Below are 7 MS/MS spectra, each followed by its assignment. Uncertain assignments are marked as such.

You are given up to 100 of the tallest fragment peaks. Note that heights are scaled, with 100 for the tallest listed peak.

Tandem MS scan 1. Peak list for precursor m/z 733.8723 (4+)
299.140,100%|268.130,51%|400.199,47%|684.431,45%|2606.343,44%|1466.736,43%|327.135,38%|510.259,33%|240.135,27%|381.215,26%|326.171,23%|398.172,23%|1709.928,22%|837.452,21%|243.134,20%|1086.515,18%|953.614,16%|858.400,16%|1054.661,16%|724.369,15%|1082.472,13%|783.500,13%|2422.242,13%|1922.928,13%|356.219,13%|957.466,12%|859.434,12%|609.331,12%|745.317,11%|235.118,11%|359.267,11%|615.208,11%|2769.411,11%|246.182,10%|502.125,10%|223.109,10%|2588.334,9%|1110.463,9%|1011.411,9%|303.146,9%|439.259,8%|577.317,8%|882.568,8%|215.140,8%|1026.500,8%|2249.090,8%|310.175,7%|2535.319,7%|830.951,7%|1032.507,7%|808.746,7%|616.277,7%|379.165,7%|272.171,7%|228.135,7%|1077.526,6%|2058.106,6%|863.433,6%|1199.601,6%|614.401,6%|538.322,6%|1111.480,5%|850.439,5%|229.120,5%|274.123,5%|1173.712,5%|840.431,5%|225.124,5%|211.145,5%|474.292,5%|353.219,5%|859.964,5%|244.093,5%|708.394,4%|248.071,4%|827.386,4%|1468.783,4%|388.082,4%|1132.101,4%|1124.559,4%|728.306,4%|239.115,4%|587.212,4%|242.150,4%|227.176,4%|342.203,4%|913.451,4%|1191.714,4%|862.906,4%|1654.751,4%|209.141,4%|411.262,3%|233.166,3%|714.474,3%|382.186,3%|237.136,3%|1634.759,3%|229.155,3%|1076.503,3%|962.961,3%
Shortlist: no confident match
Neutral mass: 2931.460 Da

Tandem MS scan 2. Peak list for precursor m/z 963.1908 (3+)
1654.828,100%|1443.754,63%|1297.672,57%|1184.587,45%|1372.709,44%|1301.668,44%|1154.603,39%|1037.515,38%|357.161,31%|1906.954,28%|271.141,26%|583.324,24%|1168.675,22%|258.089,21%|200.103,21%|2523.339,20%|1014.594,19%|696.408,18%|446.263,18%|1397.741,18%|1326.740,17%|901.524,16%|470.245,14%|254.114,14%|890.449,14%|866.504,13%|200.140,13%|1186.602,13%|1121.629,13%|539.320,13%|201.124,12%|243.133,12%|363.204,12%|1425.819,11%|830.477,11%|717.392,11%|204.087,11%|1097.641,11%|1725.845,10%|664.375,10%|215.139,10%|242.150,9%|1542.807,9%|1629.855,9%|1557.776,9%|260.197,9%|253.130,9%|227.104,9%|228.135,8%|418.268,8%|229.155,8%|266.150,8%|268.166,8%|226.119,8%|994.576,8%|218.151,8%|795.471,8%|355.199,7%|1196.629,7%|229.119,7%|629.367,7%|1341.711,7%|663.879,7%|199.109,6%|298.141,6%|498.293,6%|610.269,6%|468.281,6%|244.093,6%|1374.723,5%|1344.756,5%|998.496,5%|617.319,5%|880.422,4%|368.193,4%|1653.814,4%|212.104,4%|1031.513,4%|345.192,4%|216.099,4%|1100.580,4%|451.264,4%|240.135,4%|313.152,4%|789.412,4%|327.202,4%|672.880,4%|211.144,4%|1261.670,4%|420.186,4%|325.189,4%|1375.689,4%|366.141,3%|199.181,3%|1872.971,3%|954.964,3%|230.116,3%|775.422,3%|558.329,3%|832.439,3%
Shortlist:
1. KYAPTGVIAITAASVAAFC[Carbamidomethyl]QAVLHGEIK isolated at M+1 | 99%
Share of listed intensity explained: 41%; Bonds covered: 19 of 27; Protein's organism: Mus musculus; Neutral mass: 2886.551 Da (M+1 peak); Order not fixed by the main ion series: K1-A3, P4-V7, G25-E26, I27-K28
Interpreted peaks:
212.104 → int(AAS-H2O)
230.116 → int(AAS)
242.150 → int(VAA)
260.197 → y2
345.192 → b3-H2O
355.199 → int(PTGV)
363.204 → b3
446.263 → y4
451.264 → b9++
468.281 → int(PTGVI)
539.320 → int(PTGVIA)
558.329 → b11++
583.324 → y5
629.367 → b13++
663.879 → b14-H2O++
664.375 → b14-NH3++
672.880 → b14++
696.408 → y6
717.392 → b7
795.471 → y7
830.477 → b8
866.504 → y8
901.524 → b9
994.576 → y9
1014.594 → b10
1097.641 → b11-H2O
1154.603 → y10
1168.675 → b12-H2O
1301.668 → y11
1326.740 → b14-H2O
1344.756 → b14
1372.709 → y12
1425.819 → b15-H2O
1443.754 → y13
1542.807 → y14
1629.855 → y15
1872.971 → y18

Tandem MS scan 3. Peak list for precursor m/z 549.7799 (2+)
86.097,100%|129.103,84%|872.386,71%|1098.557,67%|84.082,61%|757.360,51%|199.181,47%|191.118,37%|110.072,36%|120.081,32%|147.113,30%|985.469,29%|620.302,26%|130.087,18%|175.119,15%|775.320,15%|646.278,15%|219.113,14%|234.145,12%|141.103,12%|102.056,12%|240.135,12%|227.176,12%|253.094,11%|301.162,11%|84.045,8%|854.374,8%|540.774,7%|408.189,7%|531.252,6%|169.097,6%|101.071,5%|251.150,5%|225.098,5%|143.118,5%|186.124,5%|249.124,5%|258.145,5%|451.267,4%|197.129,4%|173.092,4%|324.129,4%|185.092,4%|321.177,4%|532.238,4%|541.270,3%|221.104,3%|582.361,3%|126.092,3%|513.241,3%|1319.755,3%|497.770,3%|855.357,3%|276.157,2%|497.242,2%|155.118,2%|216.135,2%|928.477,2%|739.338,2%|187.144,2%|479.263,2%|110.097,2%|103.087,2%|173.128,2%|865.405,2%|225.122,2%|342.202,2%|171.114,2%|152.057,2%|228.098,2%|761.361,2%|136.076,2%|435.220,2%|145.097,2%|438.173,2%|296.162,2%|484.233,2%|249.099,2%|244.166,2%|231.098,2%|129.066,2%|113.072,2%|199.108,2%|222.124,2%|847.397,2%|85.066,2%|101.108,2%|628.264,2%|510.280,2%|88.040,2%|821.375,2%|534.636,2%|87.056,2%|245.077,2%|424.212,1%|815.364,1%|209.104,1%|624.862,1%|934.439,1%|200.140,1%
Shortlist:
1. LLDHANNSSK | 99%
Error: -1.2 ppm; Share of listed intensity explained: 70%; Bonds covered: 8 of 9; Protein's organism: Mus musculus; Neutral mass: 1097.545 Da; Order not fixed by the main ion series: A5-N6
Interpreted peaks:
84.082 → K-NH3 immonium
86.097 → L/I immonium
87.056 → N immonium
88.040 → D immonium
101.108 → K immonium
110.072 → H immonium
129.103 → y1-H2O
130.087 → y1-NH3
147.113 → y1
199.181 → a2
209.104 → int(HA)
216.135 → y2-H2O
225.098 → int(DH-CO)
227.176 → b2
234.145 → y2
253.094 → int(DH)
321.177 → y3
324.129 → int(DHA)
342.202 → b3
435.220 → y4
438.173 → int(DHAN)
451.267 → a4
479.263 → b4
484.233 → y9-H2O++
531.252 → y5-H2O
532.238 → y5-NH3
540.774 → parent-H2O++
541.270 → parent-NH3++
620.302 → y6
757.360 → y7
761.361 → b7-NH3
854.374 → y8-H2O
855.357 → y8-NH3
872.386 → y8
934.439 → b9-H2O
985.469 → y9
1098.557 → parent

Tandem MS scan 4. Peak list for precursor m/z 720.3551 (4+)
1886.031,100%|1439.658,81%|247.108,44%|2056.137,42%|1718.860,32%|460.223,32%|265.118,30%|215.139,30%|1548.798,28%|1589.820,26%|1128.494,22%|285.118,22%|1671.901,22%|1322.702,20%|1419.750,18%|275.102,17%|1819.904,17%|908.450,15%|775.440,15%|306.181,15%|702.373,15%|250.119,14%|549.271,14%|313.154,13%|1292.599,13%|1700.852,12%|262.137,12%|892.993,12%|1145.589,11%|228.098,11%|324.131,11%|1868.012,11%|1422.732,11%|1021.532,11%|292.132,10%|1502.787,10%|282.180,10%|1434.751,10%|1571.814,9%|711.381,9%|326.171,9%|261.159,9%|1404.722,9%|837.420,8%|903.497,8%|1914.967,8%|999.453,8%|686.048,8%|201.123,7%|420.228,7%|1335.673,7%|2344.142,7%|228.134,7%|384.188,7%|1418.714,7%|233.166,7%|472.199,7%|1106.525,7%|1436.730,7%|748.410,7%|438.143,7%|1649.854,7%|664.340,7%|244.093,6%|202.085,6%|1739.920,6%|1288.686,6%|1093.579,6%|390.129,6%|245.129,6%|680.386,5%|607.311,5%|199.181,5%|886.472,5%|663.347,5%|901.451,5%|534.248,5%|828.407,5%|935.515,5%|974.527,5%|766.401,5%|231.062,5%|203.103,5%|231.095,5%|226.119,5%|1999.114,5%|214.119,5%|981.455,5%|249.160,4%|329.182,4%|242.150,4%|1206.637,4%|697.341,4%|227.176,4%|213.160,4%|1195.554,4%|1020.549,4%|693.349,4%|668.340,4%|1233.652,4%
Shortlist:
1. EYDDNGEGITIFRPLHLANK[Carbamidomethyl]FEDK | 20%
2. EYDDNGEGITIFRPLHLANKFE[Carbamidomethyl]DK | 15%
3. other | 65%
Neutral mass: 2877.391 Da
Interpreted peaks (best match):
244.093 → int(GEG)
262.137 → y2
265.118 → a2
275.102 → b2-H2O
390.129 → b3-H2O
686.048 → y17+++
837.420 → y6
892.993 → y14++
908.450 → y7
1021.532 → y8
1671.901 → y13
1868.012 → y15-H2O
1886.031 → y15
1999.114 → y16
2056.137 → y17

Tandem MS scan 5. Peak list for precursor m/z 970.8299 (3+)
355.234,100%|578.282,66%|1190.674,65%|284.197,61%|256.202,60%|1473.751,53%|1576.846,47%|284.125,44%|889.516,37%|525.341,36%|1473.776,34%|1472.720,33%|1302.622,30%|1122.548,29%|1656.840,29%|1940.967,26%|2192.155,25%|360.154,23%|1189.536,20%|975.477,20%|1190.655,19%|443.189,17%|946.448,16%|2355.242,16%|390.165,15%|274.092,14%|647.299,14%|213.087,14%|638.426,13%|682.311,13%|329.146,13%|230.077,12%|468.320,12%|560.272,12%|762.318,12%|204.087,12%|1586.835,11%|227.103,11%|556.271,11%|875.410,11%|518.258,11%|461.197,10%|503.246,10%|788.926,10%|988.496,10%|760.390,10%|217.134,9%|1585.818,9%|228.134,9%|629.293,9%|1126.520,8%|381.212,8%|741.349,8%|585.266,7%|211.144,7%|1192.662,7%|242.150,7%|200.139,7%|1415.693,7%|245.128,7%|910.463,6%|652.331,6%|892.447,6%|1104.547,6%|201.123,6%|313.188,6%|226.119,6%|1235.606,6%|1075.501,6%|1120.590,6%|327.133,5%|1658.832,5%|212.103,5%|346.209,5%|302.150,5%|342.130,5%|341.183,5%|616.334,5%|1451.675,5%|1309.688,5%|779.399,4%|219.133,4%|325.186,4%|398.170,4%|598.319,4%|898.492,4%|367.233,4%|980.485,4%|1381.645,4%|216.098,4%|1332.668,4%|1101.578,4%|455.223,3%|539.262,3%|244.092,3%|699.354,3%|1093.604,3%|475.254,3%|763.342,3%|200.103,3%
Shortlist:
1. NDVNIYPEYILPGIAHLAQDDATIVR | 40%
2. other | 60%
Neutral mass: 2909.468 Da
Interpreted peaks:
230.077 → b2
329.146 → b3
443.189 → b4
556.271 → b5
788.926 → y15++
988.496 → y9
1101.578 → y10
1309.688 → y12
1576.846 → y15
2192.155 → y20
2355.242 → y21

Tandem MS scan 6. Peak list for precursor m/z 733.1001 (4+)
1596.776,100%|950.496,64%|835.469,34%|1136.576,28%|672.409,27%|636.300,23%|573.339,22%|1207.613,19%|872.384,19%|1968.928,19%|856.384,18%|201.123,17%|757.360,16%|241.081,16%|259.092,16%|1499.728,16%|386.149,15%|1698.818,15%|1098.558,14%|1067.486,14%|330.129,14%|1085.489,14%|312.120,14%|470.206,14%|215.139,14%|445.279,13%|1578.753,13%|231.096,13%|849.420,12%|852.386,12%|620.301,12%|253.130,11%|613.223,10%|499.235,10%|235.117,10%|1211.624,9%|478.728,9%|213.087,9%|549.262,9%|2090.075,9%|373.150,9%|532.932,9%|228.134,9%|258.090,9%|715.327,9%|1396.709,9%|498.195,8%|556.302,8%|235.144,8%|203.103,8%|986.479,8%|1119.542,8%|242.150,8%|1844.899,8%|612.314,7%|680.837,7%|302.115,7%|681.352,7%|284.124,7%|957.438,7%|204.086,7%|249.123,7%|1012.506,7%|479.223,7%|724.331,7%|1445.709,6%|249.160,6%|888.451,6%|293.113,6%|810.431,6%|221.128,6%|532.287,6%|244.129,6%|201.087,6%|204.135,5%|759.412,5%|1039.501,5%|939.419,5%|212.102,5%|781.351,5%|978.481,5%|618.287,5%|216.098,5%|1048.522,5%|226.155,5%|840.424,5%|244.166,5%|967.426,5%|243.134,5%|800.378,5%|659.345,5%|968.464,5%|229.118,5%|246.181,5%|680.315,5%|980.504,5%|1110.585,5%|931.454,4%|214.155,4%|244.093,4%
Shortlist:
1. [Carbamidomethyl]-KYESAYGTQFTPC[Carbamidomethyl]QLLLDHANNSSK | 40%
2. K[Carbamidomethyl]YESAYGTQFTPC[Carbamidomethyl]QLLLDHANNSSK | 15%
3. KYE[Carbamidomethyl]SAYGTQFTPC[Carbamidomethyl]QLLLDHANNSSK | 10%
4. other | 35%
Neutral mass: 2928.371 Da
Interpreted peaks (best match):
386.149 → int(PC[Carbamidomethyl]Q)
479.223 → b8++
499.235 → int(PC[Carbamidomethyl]QL)
532.932 → y14+++
549.262 → y5
612.314 → int(PC[Carbamidomethyl]QLL)
618.287 → b5-H2O
620.301 → y6
636.300 → b5
757.360 → y7
781.351 → b6-H2O
849.420 → y15++
856.384 → b7
872.384 → y8
939.419 → b8-H2O
957.438 → b8
978.481 → y17-NH3++
1067.486 → b9-H2O
1085.489 → b9
1098.558 → y10
1499.728 → y13
1596.776 → y14
1844.899 → y16

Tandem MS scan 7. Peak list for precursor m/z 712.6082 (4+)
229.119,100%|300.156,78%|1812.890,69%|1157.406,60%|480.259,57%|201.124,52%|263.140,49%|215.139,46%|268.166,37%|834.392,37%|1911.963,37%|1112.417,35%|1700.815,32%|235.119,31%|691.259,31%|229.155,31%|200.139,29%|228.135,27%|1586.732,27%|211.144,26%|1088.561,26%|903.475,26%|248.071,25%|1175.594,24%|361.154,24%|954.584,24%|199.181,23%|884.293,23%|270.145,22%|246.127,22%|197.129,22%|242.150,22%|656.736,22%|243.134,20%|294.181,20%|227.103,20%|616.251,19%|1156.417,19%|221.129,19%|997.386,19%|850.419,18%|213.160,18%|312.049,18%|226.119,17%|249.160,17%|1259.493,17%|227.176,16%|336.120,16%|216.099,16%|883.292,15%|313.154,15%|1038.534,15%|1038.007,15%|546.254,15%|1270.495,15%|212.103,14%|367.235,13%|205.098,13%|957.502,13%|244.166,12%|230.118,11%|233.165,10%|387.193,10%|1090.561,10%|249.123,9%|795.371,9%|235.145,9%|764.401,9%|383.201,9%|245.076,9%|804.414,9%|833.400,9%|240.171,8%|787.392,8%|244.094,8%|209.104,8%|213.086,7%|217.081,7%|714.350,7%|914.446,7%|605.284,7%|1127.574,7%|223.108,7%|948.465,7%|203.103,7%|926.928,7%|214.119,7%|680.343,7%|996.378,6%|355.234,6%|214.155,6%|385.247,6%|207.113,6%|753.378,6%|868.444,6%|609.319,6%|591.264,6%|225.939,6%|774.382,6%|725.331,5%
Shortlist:
1. IDALSC[Carbamidomethyl]LYVILC[Carbamidomethyl]NHSPQVFHPHVQ | 90%
Error: +1.4 ppm; Share of listed intensity explained: 29%; Bonds covered: 11 of 23; Protein's organism: Mus musculus; Neutral mass: 2846.404 Da; Order not fixed by the main ion series: I1-D2, L4-L7, C12-H14, P16-H20, H22-Q24
Interpreted peaks:
201.124 → a2
228.135 → y2-H2O
229.119 → b2
300.156 → b3
361.154 → int(LSC[Carbamidomethyl])
383.201 → y3
480.259 → y4
850.419 → y14++
1038.007 → y17++
1088.561 → y9
1175.594 → y10
1586.732 → y13
1812.890 → y15
1911.963 → y16

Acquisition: Sample from Mus musculus. The digesting enzyme was trypsin. Spectra were acquired on timsTOF. Processing: isotope clusters collapsed and converted to charge 1; other peaks left as measured.